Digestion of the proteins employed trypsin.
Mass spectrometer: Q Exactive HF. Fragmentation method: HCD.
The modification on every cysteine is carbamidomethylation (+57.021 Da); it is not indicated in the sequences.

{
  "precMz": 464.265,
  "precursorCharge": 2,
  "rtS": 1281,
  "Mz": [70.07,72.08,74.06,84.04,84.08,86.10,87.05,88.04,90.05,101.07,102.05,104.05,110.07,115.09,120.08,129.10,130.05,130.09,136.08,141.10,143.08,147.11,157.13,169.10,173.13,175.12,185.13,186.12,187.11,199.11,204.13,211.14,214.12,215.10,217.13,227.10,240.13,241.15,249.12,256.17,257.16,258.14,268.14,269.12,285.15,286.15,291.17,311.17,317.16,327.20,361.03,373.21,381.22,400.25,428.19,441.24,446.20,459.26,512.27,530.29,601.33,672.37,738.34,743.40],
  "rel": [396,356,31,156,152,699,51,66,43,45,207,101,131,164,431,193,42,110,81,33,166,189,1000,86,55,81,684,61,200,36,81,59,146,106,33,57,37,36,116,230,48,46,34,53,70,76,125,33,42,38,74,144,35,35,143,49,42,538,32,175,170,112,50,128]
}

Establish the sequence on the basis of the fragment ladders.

Precursor neutral mass is 926.515 Da (m/z 464.265, charge state 2+).

y fragments, read from the C-terminus, starting with one water and one proton (19.018):
y1 147.11: +128.09 = K
y2 204.13: +57.02 = G
y3 291.17: +87.04 = S
y5 459.26: +168.09 = possibly A + P (order not shown)
y6 530.29: +71.03 = A
y7 601.33: +71.04 = A
y8 672.37: +71.04 = A
y9 743.40: +71.03 = A
The whole peptide (MH+) lies 184.12 above the last y ion, matching possibly A + L/I (order not shown)

Starting from a proton (1.007), the b series reads from the N-terminus:
b2 185.13: +184.12 = possibly A + L/I (order not shown)
b3 256.17: +71.04 = A
b4 327.20: +71.03 = A

From these steps alone: [gap 184.12]AAAA[gap 168.09]SGK.

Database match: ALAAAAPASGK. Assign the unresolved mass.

AL accounts for the 184.12 gap (calc. 184.121).
PA accounts for the 168.09 gap (calc. 168.090).
Peptide mass: 926.519 Da (calculated).

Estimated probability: 99%
Assigned peaks:
147.11,y(1)
204.13,y(2)
291.17,y(3)
459.26,y(5)
530.29,y(6)
601.33,y(7)
672.37,y(8)
743.40,y(9)
185.13,b(2)
256.17,b(3)
327.20,b(4)
129.10,y(1)-H2O
130.09,y(1)-NH3
186.12,y(2)-H2O
187.11,y(2)-NH3
441.24,y(5)-H2O
157.13,a(2)
115.09,internal-AA-CO
141.10,internal-AP-CO
143.08,internal-AA
169.10,internal-AP
214.12,internal-AAA
240.13,internal-AAP
285.15,internal-AAAA
311.17,internal-AAAP
70.07,P immonium
84.08,K-NH3 immonium
86.10,L/I immonium